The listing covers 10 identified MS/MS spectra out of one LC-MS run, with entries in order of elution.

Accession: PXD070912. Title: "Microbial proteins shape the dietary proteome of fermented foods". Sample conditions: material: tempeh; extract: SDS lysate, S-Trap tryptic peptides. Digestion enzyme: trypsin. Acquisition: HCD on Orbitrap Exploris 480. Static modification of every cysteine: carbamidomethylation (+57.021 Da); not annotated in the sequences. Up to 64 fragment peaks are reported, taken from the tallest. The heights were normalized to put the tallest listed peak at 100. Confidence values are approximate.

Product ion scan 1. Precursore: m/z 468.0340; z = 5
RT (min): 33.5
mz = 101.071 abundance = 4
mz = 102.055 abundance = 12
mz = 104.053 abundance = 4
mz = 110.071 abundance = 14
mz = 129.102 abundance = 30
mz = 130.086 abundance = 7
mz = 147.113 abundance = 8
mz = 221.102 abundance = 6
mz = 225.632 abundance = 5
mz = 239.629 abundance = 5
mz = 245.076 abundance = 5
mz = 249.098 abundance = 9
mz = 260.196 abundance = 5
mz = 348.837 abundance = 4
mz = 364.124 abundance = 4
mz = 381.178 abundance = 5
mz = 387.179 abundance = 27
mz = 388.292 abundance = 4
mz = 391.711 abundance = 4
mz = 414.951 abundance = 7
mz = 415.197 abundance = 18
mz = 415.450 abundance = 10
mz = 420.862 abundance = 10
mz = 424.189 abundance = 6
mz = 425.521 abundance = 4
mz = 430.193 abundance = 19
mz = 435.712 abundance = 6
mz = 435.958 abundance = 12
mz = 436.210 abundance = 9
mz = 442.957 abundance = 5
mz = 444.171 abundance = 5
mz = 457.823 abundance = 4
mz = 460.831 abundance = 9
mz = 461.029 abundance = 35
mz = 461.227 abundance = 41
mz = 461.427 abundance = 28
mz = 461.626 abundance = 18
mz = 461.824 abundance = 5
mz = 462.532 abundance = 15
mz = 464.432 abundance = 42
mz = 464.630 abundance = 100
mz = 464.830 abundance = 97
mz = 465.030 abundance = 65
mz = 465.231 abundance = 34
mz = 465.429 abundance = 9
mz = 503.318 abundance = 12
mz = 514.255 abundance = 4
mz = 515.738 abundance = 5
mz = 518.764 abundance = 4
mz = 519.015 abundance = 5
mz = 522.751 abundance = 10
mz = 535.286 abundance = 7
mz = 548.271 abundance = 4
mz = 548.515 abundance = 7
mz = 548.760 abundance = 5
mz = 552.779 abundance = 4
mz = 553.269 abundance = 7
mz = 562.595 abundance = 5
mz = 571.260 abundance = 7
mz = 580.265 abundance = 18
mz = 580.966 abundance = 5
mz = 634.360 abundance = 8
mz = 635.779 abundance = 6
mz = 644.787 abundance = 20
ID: QHDQSHGDQNEKKGIMDKIK 90%
Elemental formula: C96H158N32O34S | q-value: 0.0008
Identified fragments: 101.071 = a1, 102.055 = imm. E, 104.053 = imm. M, 110.071 = imm. H, 129.102 = y1-H2O, 130.086 = y1-NH3, 147.113 = y1, 249.098 = b2-NH3, 260.196 = y2, 364.124 = b3-NH3, 388.292 = y3, 444.171 = b8-H2O²⁺, 464.432 = parent-H2O⁵⁺, 464.630 = parent-NH3⁵⁺, 464.830 = parent-NH3⁵⁺ 13C, 465.030 = parent-NH3⁵⁺ 13C2, 465.231 = parent-NH3⁵⁺ 13C3, 503.318 = y4, 535.286 = y14³⁺, 634.360 = y5

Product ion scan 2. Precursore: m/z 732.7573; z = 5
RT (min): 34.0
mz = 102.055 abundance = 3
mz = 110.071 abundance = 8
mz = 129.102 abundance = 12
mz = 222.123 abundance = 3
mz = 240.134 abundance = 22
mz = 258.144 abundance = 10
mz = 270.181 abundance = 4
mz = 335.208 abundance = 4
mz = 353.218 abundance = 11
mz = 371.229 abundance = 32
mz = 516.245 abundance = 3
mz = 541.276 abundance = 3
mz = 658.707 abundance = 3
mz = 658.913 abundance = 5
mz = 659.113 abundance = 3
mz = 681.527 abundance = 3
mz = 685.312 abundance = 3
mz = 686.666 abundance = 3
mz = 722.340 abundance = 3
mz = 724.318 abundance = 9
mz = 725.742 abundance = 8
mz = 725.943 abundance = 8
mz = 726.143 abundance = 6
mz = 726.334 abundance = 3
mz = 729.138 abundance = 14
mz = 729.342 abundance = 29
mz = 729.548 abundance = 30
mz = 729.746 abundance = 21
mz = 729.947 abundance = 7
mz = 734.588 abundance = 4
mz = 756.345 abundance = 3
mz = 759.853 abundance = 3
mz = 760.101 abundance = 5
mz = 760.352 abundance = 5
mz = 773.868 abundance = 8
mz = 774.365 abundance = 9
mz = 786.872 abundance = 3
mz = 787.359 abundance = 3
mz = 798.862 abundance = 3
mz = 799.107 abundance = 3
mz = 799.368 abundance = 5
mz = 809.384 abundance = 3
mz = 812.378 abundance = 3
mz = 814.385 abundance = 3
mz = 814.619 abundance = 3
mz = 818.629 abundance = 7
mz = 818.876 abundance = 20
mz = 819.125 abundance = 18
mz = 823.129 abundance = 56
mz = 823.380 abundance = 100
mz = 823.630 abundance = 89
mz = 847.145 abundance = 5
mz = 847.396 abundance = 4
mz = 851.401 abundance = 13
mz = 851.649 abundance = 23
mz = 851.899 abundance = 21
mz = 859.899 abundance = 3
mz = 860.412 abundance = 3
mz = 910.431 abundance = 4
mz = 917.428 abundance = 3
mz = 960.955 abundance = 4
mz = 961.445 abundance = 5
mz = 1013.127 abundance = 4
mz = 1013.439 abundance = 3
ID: EKLPGVGGGNNNKEHAHTTTAPTTATNHPADQHEK 90%
Elemental formula: C152H239N51O55 | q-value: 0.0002
Identified fragments: 102.055 = a1, 110.071 = imm. H, 129.102 = y1-H2O, 240.134 = b2-H2O, 258.144 = b2, 353.218 = b3-H2O, 371.229 = b3, 516.245 = y14³⁺, 541.276 = y4, 658.707 = y32⁵⁺, 658.913 = y32⁵⁺ 13C, 659.113 = y32⁵⁺ 13C2, 686.666 = y19³⁺, 729.342 = parent-NH3⁵⁺, 729.548 = parent-NH3⁵⁺ 13C, 729.746 = parent-NH3⁵⁺ 13C2, 729.947 = parent-NH3⁵⁺ 13C3, 773.868 = y14²⁺, 774.365 = y14²⁺ 13C, 809.384 = y15²⁺, 851.401 = y16-NH3²⁺, 851.899 = y16-NH3²⁺ 13C, 859.899 = y16²⁺, 910.431 = y17²⁺, 960.955 = y18²⁺, 961.445 = y8

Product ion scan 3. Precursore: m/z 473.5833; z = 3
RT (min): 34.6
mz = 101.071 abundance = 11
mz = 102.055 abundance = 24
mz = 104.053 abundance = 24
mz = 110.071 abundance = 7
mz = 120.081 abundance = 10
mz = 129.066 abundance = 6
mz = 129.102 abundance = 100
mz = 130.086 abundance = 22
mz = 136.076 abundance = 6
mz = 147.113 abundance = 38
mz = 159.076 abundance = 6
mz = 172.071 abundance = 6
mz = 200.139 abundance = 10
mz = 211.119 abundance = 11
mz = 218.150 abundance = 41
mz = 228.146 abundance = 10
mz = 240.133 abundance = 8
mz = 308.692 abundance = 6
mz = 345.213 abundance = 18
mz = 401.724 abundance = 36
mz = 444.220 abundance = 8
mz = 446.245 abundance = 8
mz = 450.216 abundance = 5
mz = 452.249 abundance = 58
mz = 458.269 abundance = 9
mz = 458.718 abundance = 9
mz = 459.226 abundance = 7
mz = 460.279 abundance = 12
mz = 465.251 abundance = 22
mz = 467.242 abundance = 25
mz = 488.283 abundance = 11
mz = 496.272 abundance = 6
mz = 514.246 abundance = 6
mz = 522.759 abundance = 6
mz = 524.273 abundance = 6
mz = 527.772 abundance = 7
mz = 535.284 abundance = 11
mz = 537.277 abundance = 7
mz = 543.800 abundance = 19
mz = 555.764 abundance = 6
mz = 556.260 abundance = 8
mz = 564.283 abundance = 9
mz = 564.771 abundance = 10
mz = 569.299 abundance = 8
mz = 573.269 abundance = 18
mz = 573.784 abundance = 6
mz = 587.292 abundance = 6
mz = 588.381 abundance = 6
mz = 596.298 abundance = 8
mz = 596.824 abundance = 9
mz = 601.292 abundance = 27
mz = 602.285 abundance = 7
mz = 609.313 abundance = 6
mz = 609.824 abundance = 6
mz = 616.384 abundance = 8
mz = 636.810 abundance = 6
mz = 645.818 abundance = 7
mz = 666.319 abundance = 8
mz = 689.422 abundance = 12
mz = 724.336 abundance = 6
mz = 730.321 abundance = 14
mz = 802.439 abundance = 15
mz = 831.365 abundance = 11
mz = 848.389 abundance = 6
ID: ARPM(ox)EETKLEAK 99%
Elemental formula: C59H103N17O21S | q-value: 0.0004
Identified fragments: 102.055 = imm. E, 104.053 = imm. M, 129.102 = y1-H2O, 130.086 = y1-NH3, 147.113 = y1, 200.139 = y2-H2O, 211.119 = b2-NH3, 218.150 = y2, 228.146 = b2, 345.213 = y6²⁺, 452.249 = parent-CH4SO³⁺, 460.279 = y4, 465.251 = y8-H2O²⁺, 527.772 = b9-H2O²⁺, 537.277 = b5-CH4SO, 587.292 = y10-H2O²⁺, 588.381 = y5, 596.298 = y10²⁺, 601.292 = b10²⁺, 636.810 = b11²⁺, 666.319 = b6-CH4SO, 689.422 = y6, 730.321 = b6, 831.365 = b7

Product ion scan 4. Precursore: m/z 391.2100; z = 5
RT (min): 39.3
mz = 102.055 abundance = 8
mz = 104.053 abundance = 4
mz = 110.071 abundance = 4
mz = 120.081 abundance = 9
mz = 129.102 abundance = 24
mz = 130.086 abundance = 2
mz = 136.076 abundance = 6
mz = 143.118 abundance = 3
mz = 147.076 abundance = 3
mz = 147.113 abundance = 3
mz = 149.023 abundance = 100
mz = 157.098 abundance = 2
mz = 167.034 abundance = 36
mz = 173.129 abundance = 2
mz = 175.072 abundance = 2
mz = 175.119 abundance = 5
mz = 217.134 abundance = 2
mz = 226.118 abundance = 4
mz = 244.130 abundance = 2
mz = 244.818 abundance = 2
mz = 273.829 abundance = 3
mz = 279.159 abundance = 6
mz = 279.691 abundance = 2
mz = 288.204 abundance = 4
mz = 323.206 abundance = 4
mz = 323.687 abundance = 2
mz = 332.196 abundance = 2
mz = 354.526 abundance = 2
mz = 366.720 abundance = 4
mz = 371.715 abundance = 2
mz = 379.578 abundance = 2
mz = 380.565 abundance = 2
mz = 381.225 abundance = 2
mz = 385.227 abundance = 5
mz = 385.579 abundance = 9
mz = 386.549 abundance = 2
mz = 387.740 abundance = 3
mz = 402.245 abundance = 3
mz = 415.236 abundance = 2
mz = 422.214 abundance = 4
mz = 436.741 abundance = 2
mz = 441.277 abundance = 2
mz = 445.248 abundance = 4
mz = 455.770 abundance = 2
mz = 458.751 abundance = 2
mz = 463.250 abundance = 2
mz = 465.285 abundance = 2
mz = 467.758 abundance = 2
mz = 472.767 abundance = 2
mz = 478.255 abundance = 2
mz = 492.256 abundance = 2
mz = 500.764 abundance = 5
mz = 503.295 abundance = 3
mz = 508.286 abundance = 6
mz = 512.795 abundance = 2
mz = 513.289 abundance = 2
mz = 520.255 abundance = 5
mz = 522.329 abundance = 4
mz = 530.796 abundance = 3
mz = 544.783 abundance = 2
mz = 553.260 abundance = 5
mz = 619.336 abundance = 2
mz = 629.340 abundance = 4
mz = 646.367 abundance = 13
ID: SSSRKTISSEDKPFNLR 99%
Elemental formula: C82H138N26O29 | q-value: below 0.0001
Identified fragments: 102.055 = imm. E, 120.081 = imm. F, 147.076 = a2, 175.072 = b2, 175.119 = y1, 288.204 = y2, 323.687 = y5²⁺, 371.715 = b7-H2O²⁺, 402.245 = y3, 445.248 = y7²⁺, 458.751 = b9-H2O²⁺, 500.764 = y8-H2O²⁺, 629.340 = b6-H2O, 646.367 = y5

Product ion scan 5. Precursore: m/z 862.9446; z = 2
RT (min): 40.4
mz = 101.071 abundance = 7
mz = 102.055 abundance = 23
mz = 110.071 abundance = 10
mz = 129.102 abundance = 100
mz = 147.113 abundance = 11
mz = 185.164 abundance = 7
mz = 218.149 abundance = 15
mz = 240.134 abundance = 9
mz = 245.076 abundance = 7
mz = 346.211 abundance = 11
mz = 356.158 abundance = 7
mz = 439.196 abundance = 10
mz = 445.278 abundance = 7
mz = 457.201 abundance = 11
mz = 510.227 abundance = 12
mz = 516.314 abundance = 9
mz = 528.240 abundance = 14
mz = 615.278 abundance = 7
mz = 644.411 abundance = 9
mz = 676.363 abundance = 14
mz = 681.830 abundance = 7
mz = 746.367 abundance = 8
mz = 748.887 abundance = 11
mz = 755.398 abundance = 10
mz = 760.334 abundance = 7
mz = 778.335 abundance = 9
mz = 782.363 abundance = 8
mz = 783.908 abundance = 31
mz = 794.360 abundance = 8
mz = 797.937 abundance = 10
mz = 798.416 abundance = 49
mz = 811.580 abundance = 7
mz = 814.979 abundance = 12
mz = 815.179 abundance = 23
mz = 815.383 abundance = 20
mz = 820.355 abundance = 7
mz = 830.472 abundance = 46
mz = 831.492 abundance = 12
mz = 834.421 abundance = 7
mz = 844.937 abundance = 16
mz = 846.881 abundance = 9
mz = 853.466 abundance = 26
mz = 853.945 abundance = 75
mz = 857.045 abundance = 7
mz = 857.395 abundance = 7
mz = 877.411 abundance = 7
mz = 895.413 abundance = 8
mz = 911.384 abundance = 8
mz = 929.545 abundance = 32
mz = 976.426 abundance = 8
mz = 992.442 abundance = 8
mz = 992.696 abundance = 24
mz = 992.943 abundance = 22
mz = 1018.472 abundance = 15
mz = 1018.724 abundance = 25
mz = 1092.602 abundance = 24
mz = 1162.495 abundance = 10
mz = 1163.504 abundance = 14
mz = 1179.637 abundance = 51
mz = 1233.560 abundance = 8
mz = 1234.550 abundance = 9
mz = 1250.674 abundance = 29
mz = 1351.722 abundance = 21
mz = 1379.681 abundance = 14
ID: SAGGTTASYVGEKAVQAK 99%
Elemental formula: C73H121N21O27 | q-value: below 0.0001
Identified fragments: 101.071 = imm. Q, 102.055 = imm. E, 129.102 = y1-H2O, 147.113 = y1, 218.149 = y2, 346.211 = y3, 356.158 = b5-H2O, 445.278 = y4, 457.201 = b6-H2O, 516.314 = y5, 528.240 = b7-H2O, 615.278 = b8-H2O, 644.411 = y6, 676.363 = y13²⁺, 681.830 = b15-NH3²⁺, 755.398 = y15²⁺, 778.335 = b9-H2O, 783.908 = y16²⁺, 830.472 = y8, 853.945 = parent-H2O²⁺, 877.411 = b10-H2O, 895.413 = b10, 929.545 = y9, 1092.602 = y10, 1179.637 = y11, 1250.674 = y12, 1351.722 = y13, 1379.681 = b15

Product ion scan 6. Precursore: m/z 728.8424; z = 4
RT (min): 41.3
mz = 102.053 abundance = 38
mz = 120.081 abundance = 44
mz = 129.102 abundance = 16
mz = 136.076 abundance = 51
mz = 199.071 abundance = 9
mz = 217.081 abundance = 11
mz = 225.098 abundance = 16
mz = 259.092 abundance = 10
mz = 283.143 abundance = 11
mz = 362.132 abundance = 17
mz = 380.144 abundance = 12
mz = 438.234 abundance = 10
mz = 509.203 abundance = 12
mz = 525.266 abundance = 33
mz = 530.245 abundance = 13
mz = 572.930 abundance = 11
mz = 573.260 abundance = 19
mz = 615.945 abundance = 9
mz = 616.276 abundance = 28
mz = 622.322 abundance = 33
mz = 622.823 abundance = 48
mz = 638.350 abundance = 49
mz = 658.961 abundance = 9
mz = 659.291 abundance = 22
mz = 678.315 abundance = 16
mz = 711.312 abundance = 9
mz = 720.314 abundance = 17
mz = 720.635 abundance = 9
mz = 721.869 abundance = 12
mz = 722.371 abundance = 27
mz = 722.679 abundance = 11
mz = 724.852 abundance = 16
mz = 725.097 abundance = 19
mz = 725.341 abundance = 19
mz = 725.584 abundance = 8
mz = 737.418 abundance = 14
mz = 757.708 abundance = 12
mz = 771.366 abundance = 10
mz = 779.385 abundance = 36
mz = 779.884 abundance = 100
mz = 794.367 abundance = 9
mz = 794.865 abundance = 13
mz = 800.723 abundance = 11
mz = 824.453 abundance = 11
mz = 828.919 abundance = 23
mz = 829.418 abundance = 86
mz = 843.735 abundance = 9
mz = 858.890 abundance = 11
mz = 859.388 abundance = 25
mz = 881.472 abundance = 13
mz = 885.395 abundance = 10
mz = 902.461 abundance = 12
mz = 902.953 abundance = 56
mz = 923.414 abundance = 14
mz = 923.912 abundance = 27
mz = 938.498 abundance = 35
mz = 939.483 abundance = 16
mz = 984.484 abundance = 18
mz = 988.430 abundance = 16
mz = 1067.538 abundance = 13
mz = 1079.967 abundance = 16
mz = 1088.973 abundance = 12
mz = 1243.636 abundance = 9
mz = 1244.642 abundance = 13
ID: SHGGRKQGQHQQEEEEEGGSVLSGFSK 90%
Elemental formula: C119H186N40O46 | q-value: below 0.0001
Identified fragments: 102.053 = imm. E, 120.081 = imm. F, 129.102 = y1-H2O, 225.098 = b2, 438.234 = y4, 525.266 = y5, 572.930 = b15³⁺, 573.260 = b15³⁺ 13C, 615.945 = b16³⁺, 638.350 = y6, 658.961 = b17³⁺, 737.418 = y7, 794.367 = b14²⁺, 794.865 = b14²⁺ 13C, 824.453 = y8, 858.890 = b15²⁺, 881.472 = y9, 923.414 = b16²⁺, 923.912 = b16²⁺ 13C, 938.498 = y10, 1067.538 = y11, 1079.967 = b20-NH3²⁺

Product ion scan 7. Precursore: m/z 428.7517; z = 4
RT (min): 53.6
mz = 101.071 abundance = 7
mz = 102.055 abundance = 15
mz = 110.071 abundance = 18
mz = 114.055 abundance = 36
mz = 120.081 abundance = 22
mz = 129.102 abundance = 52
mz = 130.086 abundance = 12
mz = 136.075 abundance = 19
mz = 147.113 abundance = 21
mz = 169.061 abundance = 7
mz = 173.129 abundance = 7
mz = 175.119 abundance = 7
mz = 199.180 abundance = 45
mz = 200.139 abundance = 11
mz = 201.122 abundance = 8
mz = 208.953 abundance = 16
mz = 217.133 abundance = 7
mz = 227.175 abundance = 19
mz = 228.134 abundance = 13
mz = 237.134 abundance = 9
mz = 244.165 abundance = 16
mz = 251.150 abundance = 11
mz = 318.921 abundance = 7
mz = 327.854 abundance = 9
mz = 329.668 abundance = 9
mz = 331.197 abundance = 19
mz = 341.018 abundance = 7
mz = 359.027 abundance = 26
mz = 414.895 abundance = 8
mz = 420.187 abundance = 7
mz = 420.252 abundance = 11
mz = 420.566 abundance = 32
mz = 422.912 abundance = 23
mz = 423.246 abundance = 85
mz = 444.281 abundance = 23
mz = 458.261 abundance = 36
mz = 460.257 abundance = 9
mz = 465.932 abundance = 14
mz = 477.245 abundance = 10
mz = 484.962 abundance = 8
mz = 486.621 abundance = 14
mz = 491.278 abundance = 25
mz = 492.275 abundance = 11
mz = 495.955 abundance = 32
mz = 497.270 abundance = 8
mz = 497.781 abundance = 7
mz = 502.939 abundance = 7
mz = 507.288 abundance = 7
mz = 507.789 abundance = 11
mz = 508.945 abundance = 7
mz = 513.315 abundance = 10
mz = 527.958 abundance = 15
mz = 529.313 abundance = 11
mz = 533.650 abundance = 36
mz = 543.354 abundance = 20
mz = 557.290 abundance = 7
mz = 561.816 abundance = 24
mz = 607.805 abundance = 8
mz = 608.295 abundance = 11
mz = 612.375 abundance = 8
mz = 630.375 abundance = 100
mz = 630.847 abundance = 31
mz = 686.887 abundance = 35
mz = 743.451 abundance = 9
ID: (ac)-ALILHATKTNKNAFK 98%
Elemental formula: C78H130N22O21 | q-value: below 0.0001
Identified fragments: 110.071 = imm. H, 114.055 = b1, 120.081 = imm. F, 129.102 = y1-H2O, 130.086 = y1-NH3, 147.113 = y1, 331.197 = internal TKT, 420.566 = y11³⁺, 458.261 = y12³⁺, 495.955 = y13³⁺, 533.650 = y14³⁺, 561.816 = y10²⁺, 686.887 = y12²⁺

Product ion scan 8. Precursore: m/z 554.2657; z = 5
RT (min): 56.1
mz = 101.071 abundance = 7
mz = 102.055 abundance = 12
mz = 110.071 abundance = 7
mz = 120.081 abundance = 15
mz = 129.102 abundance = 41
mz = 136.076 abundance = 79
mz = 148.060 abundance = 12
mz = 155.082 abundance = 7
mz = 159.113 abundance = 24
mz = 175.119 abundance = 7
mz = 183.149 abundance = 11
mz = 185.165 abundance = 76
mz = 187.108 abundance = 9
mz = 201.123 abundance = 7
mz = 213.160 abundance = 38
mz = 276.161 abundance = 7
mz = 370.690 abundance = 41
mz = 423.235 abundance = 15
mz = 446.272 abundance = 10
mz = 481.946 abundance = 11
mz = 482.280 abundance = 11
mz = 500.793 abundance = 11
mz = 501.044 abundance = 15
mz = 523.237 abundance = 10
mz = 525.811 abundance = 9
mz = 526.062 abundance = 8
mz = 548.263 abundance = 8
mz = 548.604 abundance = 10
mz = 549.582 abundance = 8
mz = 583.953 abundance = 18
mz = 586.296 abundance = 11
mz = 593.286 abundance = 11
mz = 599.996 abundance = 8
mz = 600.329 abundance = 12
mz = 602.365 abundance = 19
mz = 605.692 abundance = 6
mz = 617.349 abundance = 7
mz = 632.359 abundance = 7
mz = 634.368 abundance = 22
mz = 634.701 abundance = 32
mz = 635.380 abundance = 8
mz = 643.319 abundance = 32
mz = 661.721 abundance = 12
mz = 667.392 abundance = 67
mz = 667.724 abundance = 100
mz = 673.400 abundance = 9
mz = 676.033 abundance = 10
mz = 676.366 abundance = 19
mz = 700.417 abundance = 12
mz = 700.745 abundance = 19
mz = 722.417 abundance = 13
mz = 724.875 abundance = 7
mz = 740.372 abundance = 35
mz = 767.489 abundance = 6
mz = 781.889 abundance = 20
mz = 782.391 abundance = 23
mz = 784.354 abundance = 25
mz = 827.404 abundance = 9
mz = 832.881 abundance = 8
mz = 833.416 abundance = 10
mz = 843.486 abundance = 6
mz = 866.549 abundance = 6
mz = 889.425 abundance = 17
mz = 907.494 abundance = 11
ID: VYHSHDGLAPHSHEPIYSPGYFTR 90%
Elemental formula: C127H175N35O36 | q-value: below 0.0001
Identified fragments: 102.055 = imm. E, 110.071 = imm. H, 120.081 = imm. F, 136.076 = imm. Y, 175.119 = y1, 370.690 = y6²⁺, 423.235 = y3, 523.237 = b14³⁺, 586.296 = y4, 593.286 = b16³⁺, 643.319 = y5, 740.372 = y6, 784.354 = b14²⁺, 827.404 = y7, 832.881 = b15²⁺, 889.425 = b16²⁺

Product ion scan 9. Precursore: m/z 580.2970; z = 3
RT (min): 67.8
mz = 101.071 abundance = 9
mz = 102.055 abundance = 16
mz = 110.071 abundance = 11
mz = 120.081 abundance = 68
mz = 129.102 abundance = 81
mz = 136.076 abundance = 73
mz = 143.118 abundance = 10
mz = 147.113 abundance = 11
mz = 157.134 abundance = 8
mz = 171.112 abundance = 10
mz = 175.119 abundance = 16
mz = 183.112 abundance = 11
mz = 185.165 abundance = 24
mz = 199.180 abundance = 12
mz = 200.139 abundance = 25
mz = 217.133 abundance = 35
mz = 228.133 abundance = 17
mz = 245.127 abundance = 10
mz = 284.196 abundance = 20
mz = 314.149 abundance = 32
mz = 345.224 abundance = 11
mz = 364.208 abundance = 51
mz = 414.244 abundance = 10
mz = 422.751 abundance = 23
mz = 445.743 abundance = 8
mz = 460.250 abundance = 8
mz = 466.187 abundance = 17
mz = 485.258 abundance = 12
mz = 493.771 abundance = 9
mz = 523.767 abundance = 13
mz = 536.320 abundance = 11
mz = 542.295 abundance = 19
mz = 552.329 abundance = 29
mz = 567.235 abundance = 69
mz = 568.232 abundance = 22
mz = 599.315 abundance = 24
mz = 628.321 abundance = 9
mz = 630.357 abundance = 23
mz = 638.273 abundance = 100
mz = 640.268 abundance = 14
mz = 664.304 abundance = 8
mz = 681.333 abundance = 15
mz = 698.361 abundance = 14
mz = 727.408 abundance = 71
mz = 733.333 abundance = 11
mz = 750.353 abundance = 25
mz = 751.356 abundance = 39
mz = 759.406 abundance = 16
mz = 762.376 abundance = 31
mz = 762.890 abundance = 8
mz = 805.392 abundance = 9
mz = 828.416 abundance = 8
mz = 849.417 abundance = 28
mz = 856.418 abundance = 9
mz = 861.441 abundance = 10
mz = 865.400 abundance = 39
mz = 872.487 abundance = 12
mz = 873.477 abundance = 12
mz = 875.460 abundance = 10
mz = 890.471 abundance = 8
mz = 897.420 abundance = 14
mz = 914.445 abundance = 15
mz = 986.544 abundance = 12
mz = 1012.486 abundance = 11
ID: QQHDAIGVYPGIDIGR 90%
Elemental formula: C76H119N23O24 | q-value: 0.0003
Identified fragments: 101.071 = a1, 110.071 = imm. H, 136.076 = imm. Y, 175.119 = y1, 345.224 = y3, 364.208 = y7²⁺, 445.743 = y8²⁺, 460.250 = y4, 630.357 = y6, 727.408 = y7, 733.333 = b7-NH3, 750.353 = b7, 849.417 = b8, 890.471 = y8, 1012.486 = b9
Likely co-fragmented peptide: KMEKELINLATMCR, charge 3, m/z 579.63; its peaks: 466.187 = y3, 567.235 = y4, 638.273 = y5, 751.356 = y6, 759.406 = b6, 865.400 = y7, 872.487 = b7

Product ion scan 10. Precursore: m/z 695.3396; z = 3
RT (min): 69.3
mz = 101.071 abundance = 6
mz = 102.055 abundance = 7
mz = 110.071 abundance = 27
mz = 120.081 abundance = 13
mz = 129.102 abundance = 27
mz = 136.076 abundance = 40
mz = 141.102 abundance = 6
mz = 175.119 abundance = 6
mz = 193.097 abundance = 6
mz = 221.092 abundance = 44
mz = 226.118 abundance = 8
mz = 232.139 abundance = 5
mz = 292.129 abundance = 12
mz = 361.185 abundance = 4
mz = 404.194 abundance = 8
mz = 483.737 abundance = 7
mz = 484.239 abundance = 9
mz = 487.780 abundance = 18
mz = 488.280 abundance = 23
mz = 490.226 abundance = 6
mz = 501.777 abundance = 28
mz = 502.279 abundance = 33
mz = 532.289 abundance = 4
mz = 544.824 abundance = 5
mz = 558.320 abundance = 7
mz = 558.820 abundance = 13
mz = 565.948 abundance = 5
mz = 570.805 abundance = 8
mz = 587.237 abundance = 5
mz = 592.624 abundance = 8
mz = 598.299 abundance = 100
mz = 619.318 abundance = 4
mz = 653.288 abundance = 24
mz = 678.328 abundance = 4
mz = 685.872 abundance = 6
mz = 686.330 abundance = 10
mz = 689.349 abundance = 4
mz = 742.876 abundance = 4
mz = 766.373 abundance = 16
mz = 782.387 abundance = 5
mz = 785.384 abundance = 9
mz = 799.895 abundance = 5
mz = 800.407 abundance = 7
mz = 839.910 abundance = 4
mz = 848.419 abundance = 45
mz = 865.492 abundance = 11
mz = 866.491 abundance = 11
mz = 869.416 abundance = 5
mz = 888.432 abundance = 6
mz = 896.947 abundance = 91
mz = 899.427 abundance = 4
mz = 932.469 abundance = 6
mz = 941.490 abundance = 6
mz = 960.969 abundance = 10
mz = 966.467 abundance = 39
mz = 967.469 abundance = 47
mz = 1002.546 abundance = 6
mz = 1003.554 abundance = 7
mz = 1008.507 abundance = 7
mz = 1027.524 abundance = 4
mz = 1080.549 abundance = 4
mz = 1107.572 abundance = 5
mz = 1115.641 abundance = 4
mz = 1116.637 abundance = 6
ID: YGAPPNYDVVNKLYEEGR 99%
Elemental formula: C94H138N24O30 | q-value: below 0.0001
Identified fragments: 102.055 = imm. E, 136.076 = imm. Y, 175.119 = y1, 193.097 = a2, 221.092 = b2, 226.118 = internal GAP, 232.139 = y2, 292.129 = b3, 361.185 = y3, 490.226 = y4, 598.299 = y15³⁺, 653.288 = y5, 742.876 = y12²⁺, 766.373 = y6, 799.895 = y13²⁺, 839.910 = y14-NH3²⁺, 848.419 = y14²⁺, 888.432 = y15-NH3²⁺, 896.947 = y15²⁺, 932.469 = y16²⁺, 960.969 = y17²⁺, 1008.507 = y8, 1107.572 = y9